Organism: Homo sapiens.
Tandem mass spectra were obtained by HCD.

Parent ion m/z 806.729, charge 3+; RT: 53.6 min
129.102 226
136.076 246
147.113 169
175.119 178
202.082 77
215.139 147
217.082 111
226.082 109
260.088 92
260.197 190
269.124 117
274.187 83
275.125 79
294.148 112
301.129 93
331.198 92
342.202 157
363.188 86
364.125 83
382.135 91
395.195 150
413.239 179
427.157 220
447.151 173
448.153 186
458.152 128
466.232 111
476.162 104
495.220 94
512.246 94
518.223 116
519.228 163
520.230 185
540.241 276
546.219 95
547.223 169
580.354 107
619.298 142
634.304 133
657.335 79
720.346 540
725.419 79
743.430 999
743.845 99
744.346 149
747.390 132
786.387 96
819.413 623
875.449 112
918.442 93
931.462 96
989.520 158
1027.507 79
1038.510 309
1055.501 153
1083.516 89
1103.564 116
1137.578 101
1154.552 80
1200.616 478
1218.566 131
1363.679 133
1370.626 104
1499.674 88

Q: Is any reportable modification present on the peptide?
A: Yep: cyclisation to pyroglutamate on the N-terminus and carbamidomethylation on C19.

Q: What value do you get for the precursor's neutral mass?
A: M = (m/z − 1.00728) × 3 = 2417.165 Da.

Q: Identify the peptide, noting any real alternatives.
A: [-17.0265]-QNSNIQIHHYPNGIVTVNC[+57.0215]AR
Match probability: 0.99
Also possible: none

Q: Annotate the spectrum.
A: 175.119 is y1; 520.230 is y4; 619.298 is y5; 720.346 is y6; 819.413 is y7; 989.520 is y9; 1103.564 is y10; 1200.616 is y11; 1363.679 is y12; 226.082 is b2; 427.157 is b4; 540.241 is b5; 918.442 is b8; 1055.501 is b9; 1218.566 is b10; 743.845 is b13^2; 931.462 is y16-NH3^2; 512.246 is a5; 1027.507 is a9; 269.124 is PNG internal; 136.076 is Y immonium; 744.346 is b13^2 iso1

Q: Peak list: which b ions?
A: b2, b4, b5, b8, b9, b10 and b13.